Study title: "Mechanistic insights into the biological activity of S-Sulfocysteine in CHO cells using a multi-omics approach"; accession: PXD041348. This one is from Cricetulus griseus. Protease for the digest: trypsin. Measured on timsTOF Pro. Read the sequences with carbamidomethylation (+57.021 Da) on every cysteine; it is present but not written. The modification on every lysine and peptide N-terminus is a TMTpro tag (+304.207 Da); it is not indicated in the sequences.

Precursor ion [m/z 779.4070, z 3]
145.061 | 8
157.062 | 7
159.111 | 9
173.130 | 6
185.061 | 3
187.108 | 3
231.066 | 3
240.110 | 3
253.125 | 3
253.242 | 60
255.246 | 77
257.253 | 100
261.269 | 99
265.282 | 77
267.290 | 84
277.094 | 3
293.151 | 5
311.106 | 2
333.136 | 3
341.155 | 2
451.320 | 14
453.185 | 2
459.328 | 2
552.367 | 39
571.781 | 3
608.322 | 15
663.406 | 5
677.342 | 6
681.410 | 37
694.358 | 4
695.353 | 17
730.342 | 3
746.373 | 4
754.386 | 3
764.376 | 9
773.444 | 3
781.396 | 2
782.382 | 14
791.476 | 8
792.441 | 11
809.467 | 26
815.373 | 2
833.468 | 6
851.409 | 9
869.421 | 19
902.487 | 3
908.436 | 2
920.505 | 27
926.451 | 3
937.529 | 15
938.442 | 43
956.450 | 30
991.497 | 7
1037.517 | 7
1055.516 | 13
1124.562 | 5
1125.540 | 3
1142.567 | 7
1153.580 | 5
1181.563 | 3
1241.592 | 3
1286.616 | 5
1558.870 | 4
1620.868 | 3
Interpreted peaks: y1+ 451.320; y2+ 552.367; b3+ 608.322; y3-H2O+ 663.406; b4-H2O+ 677.342; y3+ 681.410; b4+ 695.353; a5+ 754.386; b5-H2O+ 764.376; b5+ 782.382; y4-NH3+ 792.441; y4+ 809.467; b6-H2O+ 851.409; b6+ 869.421; y5-NH3+ 920.505; y5+ 937.529; b7-H2O+ 938.442; b7+ 956.450; b8-H2O+ 1037.517; b8+ 1055.516; b10-H2O+ 1181.563; b11+ 1286.616
Assignment: STDSSSSVSGSLQQETK
Est. probability: 0.99
Share of listed intensity explained: 36% | Bonds covered: 12 of 16 | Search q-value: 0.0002 | From protein: Caspase activity and apoptosis inhibitor 1 isoform X3 (Caap1, A0A061IEQ6) | Measured neutral mass: 2335.199 Da | Order not shown by the fragments: S1-D3, S9-S11